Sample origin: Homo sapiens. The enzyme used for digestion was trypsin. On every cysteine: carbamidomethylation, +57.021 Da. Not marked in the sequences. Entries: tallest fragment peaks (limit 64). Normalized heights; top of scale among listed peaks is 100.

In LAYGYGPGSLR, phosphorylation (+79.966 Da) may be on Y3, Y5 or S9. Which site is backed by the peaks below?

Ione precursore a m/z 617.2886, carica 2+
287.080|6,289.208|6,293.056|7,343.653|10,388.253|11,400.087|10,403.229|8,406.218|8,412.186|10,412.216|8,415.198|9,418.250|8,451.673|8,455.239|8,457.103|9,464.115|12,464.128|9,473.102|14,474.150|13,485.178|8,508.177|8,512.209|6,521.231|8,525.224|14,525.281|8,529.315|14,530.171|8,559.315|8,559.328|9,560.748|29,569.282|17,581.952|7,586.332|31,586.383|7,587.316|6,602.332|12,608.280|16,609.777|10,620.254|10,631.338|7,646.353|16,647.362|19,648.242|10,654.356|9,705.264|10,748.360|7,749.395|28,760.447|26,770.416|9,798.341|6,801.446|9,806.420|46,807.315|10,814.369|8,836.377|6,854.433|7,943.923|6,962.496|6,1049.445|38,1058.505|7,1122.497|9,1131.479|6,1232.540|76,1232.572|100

Localization to Y3 is in line with b4 at 485.178, y7 at 749.395 and y8 at 806.420; localization to Y5 is not. y6 at 586.332, y7 at 749.395 and y8 at 806.420: consistent with Y3, not with S9. Result: site Y3, LAY[Phospho]GYGPGSLR.

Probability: 0.99
Annotation: 529.315 = y5, 586.332 = y6, 749.395 = y7, 806.420 = y8, 1049.445 = y9, 525.224 = y9^2+, 560.748 = y10^2+, 485.178 = b4, 648.242 = b5, 705.264 = b6, 608.280 = precursor-H2O^2+